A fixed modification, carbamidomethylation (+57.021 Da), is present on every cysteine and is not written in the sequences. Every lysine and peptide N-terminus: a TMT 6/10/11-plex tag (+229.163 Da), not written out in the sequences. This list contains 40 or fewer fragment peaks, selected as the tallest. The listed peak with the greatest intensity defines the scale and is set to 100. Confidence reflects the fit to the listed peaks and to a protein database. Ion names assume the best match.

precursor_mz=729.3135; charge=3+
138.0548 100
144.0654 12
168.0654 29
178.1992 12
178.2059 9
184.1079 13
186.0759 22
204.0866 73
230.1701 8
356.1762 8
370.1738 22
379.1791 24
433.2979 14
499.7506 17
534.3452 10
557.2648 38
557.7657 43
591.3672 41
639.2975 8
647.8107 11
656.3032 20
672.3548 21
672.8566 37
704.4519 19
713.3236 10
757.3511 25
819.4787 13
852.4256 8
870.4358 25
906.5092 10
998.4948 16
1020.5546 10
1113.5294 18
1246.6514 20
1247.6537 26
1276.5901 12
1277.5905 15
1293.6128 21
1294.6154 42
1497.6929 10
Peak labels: none made
What it could be: unidentified
Precursor neutral mass: 2184.919 Da

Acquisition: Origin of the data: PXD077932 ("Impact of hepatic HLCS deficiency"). Taxonomy: Mus musculus. Sample conditions: run type: fraction series; material: liver; genotype: Hlcs floxed; time: 24 h fasted; tmt mix: eGFP-injected control and iCre-injected Hlcs liver knockout; fraction: 13. Proteolysis: trypsin. MS instrument: Orbitrap Fusion Lumos | fragmentation: HCD.